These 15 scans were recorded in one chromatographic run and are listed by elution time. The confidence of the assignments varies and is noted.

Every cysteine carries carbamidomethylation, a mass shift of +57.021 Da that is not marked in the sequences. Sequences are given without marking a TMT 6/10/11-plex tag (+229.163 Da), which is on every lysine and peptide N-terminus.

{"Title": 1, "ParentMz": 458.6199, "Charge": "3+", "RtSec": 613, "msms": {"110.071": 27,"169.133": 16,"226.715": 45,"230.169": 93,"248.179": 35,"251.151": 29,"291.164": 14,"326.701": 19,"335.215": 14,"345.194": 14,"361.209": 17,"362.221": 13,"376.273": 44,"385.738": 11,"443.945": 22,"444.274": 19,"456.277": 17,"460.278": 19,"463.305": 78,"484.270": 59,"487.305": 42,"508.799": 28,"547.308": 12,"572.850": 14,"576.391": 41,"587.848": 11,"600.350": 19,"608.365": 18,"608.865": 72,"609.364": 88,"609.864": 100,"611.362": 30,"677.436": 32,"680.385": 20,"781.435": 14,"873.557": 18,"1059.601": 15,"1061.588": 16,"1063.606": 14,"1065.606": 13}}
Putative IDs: {"DRPVTLSK": "99%"}
Formula: C55[13C]8H110N14[15N]2O17
Fragment ions: tag ion 230.169 | b2++ 251.151 | b3-NH3++ 291.164 | b1 345.194 | y1 376.273 | b6++ 456.277 | y2 463.305 | b2-NH3 484.270 | y3 576.391 | y4 677.436 | b4-NH3 680.385 | b5-NH3 781.435 | y6 873.557

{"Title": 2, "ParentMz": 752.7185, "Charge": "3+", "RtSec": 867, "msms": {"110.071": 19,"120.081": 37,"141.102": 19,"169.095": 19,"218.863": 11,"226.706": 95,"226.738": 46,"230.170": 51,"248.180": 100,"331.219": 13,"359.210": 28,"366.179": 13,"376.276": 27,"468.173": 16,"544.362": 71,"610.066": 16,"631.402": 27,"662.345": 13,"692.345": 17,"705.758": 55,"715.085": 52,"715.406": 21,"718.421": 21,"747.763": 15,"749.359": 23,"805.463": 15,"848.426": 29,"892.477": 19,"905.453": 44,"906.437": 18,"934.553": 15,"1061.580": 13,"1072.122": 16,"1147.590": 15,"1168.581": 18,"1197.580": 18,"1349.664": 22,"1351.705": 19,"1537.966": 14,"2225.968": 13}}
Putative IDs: {"NSSSSGVGFGSPASSSSPAK": "99%"}
Formula: C89[13C]8H156N24[15N]2O35
Fragment ions: immonium F 120.081 | tag ion 230.170 | y1 376.276 | y3 544.362 | y4 631.402 | b5 692.345 | y5 718.421 | b6 749.359 | y6 805.463 | b7 848.426 | y7 892.477 | b8 905.453 | y10 1147.590 | y12 1351.705

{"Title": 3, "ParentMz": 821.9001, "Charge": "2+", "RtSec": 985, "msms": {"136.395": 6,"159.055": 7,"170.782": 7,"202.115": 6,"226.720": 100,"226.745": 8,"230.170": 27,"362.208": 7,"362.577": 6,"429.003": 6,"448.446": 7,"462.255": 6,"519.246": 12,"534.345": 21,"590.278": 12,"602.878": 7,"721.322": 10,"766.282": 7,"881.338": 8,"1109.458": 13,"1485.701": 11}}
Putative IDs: {"CEAMCIDGTK": "99%"}
Formula: C61[13C]8H117N15[15N]2O22S3
Fragment ions: tag ion 230.170 | a1 362.208 | b2 519.246 | y3 534.345 | b3 590.278 | b4 721.322 | b5 881.338 | b7 1109.458

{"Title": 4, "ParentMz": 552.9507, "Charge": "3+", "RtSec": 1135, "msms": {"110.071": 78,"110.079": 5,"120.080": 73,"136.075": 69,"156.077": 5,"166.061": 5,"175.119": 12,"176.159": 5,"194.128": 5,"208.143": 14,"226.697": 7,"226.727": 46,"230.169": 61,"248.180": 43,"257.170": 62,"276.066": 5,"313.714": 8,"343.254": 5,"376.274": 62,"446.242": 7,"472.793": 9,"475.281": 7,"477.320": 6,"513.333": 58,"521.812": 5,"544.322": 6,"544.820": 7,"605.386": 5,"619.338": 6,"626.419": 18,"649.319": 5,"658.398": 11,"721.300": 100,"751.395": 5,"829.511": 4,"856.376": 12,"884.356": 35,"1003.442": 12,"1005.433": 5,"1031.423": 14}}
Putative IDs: {"SECDYFLHK": "99%"}
Formula: C69[13C]8H115N15[15N]2O21S
Fragment ions: immonium H 110.071 | immonium F 120.080 | immonium Y 136.075 | tag ion 230.169 | y2++ 257.170 | internal-CD 276.066 | y3++ 313.714 | y1 376.274 | b2 446.242 | y2 513.333 | y3 626.419 | b4 721.300 | a5 856.376 | b5 884.356 | a6 1003.442 | b6 1031.423

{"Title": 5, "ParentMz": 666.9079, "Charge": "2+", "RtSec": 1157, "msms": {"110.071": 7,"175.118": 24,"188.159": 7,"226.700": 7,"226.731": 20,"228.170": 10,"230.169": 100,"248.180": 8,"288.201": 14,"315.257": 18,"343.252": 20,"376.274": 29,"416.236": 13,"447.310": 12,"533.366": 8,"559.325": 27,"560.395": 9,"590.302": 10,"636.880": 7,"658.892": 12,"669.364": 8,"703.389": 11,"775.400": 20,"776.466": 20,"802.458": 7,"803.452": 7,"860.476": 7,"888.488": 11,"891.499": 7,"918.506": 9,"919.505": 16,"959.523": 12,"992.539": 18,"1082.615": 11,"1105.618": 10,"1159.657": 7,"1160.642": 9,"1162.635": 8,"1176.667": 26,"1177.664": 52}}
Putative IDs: {"TEEIVGVK": "35%", "MNNLVRK": "25%", "ITGLTEVTLR via the M+1 peak": "15%"}
The fragments do not clearly separate these candidates.
Fragment ions (best match): tag ion 230.169 | y1 376.274

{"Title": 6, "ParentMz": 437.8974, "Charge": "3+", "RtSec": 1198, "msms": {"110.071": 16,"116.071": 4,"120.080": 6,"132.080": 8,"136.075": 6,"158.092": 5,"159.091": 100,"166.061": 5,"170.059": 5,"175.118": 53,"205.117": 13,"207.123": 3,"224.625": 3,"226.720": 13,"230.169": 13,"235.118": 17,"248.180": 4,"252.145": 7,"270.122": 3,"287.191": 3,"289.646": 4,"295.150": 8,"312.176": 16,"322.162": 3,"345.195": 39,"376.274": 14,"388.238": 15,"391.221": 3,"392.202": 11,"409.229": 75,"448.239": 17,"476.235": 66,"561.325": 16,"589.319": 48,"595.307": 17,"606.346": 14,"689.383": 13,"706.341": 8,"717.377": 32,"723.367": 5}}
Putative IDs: {"DMLQWPHR": "99%"}
Formula: C56[13C]4H91N16[15N]O14S
Fragment ions: immonium H 110.071 | y1-NH3 158.092 | immonium W 159.091 | y1 175.118 | y3++ 205.117 | internal-PH-CO 207.123 | tag ion 230.169 | internal-PH 235.118 | y4-NH3++ 289.646 | y2-NH3 295.150 | y2 312.176 | b1 345.195 | y3-H2O 391.221 | y3-NH3 392.202 | y3 409.229 | a2 448.239 | b2 476.235 | a3 561.325 | b3 589.319 | y4 595.307 | a4 689.383 | y5-NH3 706.341 | b4 717.377 | y5 723.367

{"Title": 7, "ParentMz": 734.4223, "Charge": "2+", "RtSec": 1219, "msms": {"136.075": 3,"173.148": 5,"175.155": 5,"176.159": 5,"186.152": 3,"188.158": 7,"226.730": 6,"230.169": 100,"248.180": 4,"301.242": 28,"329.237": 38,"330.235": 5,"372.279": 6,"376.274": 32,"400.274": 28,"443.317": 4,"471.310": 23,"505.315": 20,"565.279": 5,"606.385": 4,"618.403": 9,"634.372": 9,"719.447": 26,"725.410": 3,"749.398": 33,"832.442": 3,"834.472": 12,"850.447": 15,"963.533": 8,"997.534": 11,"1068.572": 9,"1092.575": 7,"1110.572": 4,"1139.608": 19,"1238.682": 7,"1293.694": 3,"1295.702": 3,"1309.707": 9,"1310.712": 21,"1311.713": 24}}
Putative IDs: {"VAAYDTIEK": "99%"}
Formula: C61[13C]8H112N12[15N]2O20
Fragment ions: immonium Y 136.075 | tag ion 230.169 | a1 301.242 | b1 329.237 | b1 isotope 330.235 | a2 372.279 | y1 376.274 | b2 400.274 | a3 443.317 | b3 471.310 | y2 505.315 | a4 606.385 | y3 618.403 | b4 634.372 | y4 719.447 | precursor-H2O++ 725.410 | b5 749.398 | b6-H2O 832.442 | y5 834.472 | b6 850.447 | b7 963.533 | y6 997.534 | y7 1068.572 | b8 1092.575 | y8 1139.608

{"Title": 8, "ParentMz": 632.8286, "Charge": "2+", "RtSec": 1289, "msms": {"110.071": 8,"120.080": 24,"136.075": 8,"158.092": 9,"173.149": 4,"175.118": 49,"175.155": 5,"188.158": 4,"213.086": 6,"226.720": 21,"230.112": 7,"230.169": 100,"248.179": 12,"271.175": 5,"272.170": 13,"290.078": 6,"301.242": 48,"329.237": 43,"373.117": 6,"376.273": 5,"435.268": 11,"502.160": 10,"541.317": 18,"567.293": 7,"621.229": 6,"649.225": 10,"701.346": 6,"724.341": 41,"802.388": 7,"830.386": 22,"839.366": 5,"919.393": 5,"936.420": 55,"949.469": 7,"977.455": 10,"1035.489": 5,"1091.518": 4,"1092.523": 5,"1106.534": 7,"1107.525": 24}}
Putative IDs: {"VPDCEFIR": "99%"}
Formula: C53[13C]4H90N13[15N]O16S
Fragment ions: immonium F 120.080 | y1-NH3 158.092 | y1 175.118 | internal-PD 213.086 | tag ion 230.169 | y2-NH3 271.175 | internal-CE 290.078 | a1 301.242 | b1 329.237 | internal-PDC 373.117 | y3 435.268 | internal-PDCE 502.160 | b3 541.317 | internal-PDCEF 649.225 | b4 701.346 | y5 724.341 | a5 802.388 | b5 830.386 | y6 839.366 | y7-NH3 919.393 | y7 936.420 | a6 949.469 | b6 977.455

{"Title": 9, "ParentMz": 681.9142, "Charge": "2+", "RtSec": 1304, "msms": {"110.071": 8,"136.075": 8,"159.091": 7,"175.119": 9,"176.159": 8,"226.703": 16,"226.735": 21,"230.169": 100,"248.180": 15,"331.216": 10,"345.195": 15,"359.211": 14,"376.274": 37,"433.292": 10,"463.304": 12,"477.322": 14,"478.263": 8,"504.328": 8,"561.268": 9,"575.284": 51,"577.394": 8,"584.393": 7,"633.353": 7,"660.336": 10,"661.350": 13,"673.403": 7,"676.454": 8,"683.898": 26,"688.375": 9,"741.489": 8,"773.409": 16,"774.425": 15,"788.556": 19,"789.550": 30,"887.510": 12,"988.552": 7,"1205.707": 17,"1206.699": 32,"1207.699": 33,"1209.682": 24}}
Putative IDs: {"DESVLITK": "99%"}
Formula: C55[13C]8H109N11[15N]2O19
Fragment ions: tag ion 230.169 | b1 345.195 | y1 376.274 | y2 477.322 | b3 561.268 | b4 660.336 | precursor-NH3++ 673.403

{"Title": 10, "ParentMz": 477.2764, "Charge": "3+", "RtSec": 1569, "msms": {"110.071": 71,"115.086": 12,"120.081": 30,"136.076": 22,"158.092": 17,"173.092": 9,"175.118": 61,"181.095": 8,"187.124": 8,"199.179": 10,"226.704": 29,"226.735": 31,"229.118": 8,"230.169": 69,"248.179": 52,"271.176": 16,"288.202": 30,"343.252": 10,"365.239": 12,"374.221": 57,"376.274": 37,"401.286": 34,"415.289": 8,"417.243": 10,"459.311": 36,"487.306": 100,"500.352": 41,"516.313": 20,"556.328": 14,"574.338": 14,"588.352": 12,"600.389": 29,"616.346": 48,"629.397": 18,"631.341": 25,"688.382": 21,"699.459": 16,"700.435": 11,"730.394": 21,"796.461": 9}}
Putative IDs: {"SGLENAEVLIR": "99%"}
Formula: C59[13C]4H109N16[15N]O20
Fragment ions: y1-NH3 158.092 | y1 175.118 | internal-EV 229.118 | tag ion 230.169 | y2-NH3 271.176 | y2 288.202 | b2 374.221 | y3 401.286 | a3 459.311 | b3 487.306 | y4 500.352 | a4 588.352 | b4 616.346 | y5 629.397 | y6 700.435 | b5 730.394 | y7-H2O 796.461

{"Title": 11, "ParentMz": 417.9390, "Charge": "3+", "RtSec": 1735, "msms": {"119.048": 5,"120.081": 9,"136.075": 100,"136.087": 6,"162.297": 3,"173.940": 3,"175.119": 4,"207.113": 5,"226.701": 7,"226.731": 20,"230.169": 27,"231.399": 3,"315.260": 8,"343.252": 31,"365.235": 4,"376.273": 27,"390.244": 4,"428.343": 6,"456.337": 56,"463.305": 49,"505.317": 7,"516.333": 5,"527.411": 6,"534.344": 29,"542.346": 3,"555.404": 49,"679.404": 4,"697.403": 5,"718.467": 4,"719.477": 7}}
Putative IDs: {"LLVYASK": "99%"}
Formula: C54[13C]8H104N10[15N]2O14
Fragment ions: immonium Y 136.075 | tag ion 230.169 | a1 315.260 | b1 343.252 | y1 376.273 | a2 428.343 | b2 456.337 | y2 463.305 | y3-H2O 516.333 | a3 527.411 | y3 534.344 | b3 555.404 | y4-H2O 679.404 | y4 697.403 | b4 718.467

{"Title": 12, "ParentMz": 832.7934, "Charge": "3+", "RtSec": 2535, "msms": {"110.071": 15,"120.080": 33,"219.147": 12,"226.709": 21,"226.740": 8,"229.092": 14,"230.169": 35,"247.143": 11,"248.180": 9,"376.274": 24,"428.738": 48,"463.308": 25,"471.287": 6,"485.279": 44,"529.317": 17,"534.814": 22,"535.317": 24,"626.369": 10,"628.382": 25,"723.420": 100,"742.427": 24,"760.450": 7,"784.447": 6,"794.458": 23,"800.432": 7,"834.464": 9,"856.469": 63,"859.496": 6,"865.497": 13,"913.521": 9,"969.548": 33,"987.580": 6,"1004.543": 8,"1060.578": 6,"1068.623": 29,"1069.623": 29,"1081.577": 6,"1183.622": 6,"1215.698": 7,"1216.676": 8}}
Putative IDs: {"AEVVNNLVFVTSEAAPYSK": "99%"}
Formula: C108[13C]8H184N24[15N]2O34
Fragment ions: immonium F 120.080 | internal-VF-CO 219.147 | internal-NN 229.092 | tag ion 230.169 | internal-VF 247.143 | y1 376.274 | y2 463.308 | b3 529.317 | y3 626.369 | b4 628.382 | y4 723.420 | b5 742.427 | y5 794.458 | b6 856.469 | y6 865.497 | b7 969.548 | b8 1068.623 | b8 isotope 1069.623 | y8 1081.577 | b9 1215.698

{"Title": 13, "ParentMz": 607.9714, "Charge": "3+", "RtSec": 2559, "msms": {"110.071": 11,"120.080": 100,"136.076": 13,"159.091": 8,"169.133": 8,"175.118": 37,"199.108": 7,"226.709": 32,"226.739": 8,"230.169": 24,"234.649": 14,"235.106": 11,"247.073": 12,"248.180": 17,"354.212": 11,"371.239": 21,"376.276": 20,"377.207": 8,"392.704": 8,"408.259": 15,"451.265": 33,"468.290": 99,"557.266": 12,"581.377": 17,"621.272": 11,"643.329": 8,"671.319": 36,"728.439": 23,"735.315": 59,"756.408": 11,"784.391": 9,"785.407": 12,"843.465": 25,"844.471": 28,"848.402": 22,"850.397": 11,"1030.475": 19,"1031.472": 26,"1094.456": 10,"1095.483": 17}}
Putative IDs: {"M(+15.99)EDNLMDFLPPVR": "99%"}
Formula: C77[13C]4H129N18[15N]O24S2
Fragment ions: immonium F 120.080 | y1 175.118 | tag ion 230.169 | y4++ 234.649 | internal-MD 247.073 | y3-NH3 354.212 | y3 371.239 | b1 377.207 | y4-NH3 451.265 | y4 468.290 | b3-CH4SO 557.266 | y5 581.377 | b3 621.272 | b4-CH4SO 671.319 | y6 728.439 | b4 735.315 | b5-CH4SO 784.391 | y7 843.465 | b5 848.402 | b7-CH4SO 1030.475 | b7 1094.456

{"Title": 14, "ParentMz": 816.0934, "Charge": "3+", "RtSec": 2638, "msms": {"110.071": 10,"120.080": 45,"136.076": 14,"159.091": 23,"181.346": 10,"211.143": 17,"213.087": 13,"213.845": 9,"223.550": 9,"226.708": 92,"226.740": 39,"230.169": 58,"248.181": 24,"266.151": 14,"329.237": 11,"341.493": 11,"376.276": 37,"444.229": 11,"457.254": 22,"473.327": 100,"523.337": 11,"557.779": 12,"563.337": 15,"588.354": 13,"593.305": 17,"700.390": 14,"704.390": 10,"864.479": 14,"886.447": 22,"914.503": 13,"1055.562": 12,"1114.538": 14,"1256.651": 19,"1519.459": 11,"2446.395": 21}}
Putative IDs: {"VENQDAIDAAMVGMLADPK": "90%"}
Formula: C99[13C]8H178N24[15N]2O34S2
Fragment ions: tag ion 230.169 | b1 329.237 | y1 376.276 | y2 473.327 | y3 588.354 | b4 700.390 | b6 886.447 | b8 1114.538 | b10 1256.651

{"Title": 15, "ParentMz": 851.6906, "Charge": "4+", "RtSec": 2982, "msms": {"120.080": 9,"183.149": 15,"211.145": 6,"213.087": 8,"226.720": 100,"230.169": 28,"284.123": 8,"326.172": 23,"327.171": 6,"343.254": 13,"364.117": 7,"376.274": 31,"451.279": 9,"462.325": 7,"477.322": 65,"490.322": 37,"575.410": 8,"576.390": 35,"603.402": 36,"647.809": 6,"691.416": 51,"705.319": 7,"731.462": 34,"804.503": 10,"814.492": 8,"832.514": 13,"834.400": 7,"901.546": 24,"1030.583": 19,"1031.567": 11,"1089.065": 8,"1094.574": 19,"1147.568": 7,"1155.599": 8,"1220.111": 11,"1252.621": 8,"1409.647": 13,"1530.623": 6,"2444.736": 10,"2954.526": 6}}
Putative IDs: {"LFIQTM(+15.99)DPADEDKFDFDPLDVTK": "99%"}
Formula: C146[13C]12H242N29[15N]3O48S
Fragment ions: immonium F 120.080 | internal-PL-CO 183.149 | internal-PL 211.145 | internal-DP 213.087 | tag ion 230.169 | internal-DPA 284.123 | internal-DPL 326.172 | internal-DPL isotope 327.171 | b1 343.254 | internal-TM(+15.99)D 364.117 | y1 376.274 | y6++ 451.279 | a2 462.325 | y2 477.322 | b2 490.322 | a3 575.410 | y3 576.390 | b3 603.402 | y4 691.416 | b4 731.462 | y5 804.503 | b5-H2O 814.492 | b5 832.514 | y6 901.546 | b7-CH4SO 1030.583 | b7 1094.574 | y16++ 1155.599

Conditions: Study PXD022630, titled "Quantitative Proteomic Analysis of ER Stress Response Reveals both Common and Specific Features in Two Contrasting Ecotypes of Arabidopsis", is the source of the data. Sampled organism(s): Arabidopsis thaliana. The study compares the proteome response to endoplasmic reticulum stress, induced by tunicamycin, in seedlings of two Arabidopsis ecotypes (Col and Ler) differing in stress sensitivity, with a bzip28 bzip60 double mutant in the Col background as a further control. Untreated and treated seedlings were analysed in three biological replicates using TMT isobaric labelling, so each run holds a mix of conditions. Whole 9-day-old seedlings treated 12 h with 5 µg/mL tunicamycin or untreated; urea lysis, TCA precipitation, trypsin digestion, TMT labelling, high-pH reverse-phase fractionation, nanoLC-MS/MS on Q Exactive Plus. Experimental condition: material: whole seedlings. The proteins underwent trypsin digestion. Fragmentation type: HCD.